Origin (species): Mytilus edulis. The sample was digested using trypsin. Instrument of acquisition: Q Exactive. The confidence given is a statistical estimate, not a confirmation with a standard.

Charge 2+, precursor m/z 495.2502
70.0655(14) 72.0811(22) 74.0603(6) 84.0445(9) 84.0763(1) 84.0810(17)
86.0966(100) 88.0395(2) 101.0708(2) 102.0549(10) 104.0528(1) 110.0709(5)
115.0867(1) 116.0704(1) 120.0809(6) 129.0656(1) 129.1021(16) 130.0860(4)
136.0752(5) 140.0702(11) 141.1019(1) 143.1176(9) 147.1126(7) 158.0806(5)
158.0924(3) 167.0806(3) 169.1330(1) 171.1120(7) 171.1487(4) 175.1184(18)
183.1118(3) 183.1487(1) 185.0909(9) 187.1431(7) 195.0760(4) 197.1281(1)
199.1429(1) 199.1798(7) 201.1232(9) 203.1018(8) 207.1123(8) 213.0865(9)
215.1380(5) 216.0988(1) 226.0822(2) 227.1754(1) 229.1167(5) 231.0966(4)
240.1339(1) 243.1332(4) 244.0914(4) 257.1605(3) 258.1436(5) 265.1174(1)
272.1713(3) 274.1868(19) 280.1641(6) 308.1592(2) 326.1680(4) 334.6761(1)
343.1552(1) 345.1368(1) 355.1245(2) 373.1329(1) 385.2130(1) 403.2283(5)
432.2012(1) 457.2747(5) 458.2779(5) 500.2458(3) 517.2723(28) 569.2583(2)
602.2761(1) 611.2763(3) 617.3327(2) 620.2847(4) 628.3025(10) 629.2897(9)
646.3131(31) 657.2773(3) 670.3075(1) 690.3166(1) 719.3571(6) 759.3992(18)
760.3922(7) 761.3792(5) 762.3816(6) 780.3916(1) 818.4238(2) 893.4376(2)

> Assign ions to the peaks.
72.0811 [immonium V], 74.0603 [immonium T], 84.0445 [immonium E-H2O], 86.0966 [immonium L/I], 102.0549 [a1], 158.0924 [y1-NH3], 175.1184 [y1], 187.1431 [internal TL-CO], 197.1281 [internal TL-H2O], 201.1232 [internal EV-CO], 203.1018 [a2], 213.0865 [b2-H2O], 215.1380 [internal TL], 216.0988 [internal EN-CO], 226.0822 [internal EN-H2O], 229.1167 [internal EV], 231.0966 [b2], 243.1332 [internal LE], 244.0914 [internal EN], 257.1605 [y2-NH3], 274.1868 [y2], 326.1680 [b3-H2O], 355.1245 [internal ENE-H2O], 373.1329 [internal ENE], 403.2283 [y3], 500.2458 [y4-NH3], 517.2723 [y4], 569.2583 [b5-H2O], 628.3025 [y5-H2O], 629.2897 [y5-NH3], 646.3131 [y5], 759.3992 [y6]

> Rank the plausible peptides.
1) ETLENEVR, 99%

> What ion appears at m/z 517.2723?
The ion observed at m/z 517.2723 is y4. It represents the last 4 residues (NEVR), charge 1+.

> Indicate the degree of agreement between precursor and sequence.
Theoretical m/z = 495.2485, thus error = +3.3 ppm.